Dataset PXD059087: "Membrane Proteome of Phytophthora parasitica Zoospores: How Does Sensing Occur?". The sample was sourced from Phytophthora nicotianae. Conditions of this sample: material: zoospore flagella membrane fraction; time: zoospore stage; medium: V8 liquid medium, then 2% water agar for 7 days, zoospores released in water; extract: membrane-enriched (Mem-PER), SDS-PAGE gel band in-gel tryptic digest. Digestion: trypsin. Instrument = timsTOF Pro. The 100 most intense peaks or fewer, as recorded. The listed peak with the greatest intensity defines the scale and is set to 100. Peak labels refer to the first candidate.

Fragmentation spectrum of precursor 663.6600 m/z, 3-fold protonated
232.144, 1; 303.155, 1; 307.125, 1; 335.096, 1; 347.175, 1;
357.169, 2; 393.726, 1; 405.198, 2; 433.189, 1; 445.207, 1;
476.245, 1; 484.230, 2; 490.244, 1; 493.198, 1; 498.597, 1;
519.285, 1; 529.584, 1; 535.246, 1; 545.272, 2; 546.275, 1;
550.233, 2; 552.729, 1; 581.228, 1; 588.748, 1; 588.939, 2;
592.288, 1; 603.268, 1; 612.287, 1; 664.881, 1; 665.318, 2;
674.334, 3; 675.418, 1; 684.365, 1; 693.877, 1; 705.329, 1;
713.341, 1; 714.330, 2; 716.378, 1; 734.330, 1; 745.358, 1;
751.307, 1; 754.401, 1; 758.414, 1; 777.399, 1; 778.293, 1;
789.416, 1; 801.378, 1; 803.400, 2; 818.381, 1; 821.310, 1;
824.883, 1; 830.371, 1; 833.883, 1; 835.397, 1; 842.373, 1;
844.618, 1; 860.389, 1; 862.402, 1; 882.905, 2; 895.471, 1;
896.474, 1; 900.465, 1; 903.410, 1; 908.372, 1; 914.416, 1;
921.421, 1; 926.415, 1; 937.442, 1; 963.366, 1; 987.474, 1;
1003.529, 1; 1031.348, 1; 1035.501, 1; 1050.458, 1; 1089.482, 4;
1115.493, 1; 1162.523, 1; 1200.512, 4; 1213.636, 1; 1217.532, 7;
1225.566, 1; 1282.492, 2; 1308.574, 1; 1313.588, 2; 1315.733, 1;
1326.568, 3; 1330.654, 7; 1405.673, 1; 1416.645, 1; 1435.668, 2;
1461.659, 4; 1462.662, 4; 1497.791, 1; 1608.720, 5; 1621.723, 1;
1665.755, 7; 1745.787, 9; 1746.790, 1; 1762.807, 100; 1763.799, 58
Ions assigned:
232.144	y(2) +GR
347.175	y(3) +N[Deamidated]
484.230	y(4) +H
612.287	y(5) +Q
713.341	y(6) +T
357.169	y(6)++
860.389	y(7) +F
1089.482	y(10) +GGD
1217.532	y(11) +Q
1461.659	y(13) +MI
1608.720	y(14) +F
1665.755	y(15) +G
1762.807	y(16) +P
1200.512	y(11)-NH3
1313.588	y(12)-NH3
1745.787	y(16)-NH3
433.189	internal PGFM
546.275	internal PGFMI
674.334	internal PGFMIQ
1462.662	y(13) isotope
1746.790	y(16)-NH3 isotope
1763.799	y(16) isotope
Peptide: IIPGFMIQGGDFTQHN[Deamidated]GR
Conf.: high, 95%
Alternatives: n/a
Theoretical neutral mass: 1987.9574 Da
Explained intensity: 72%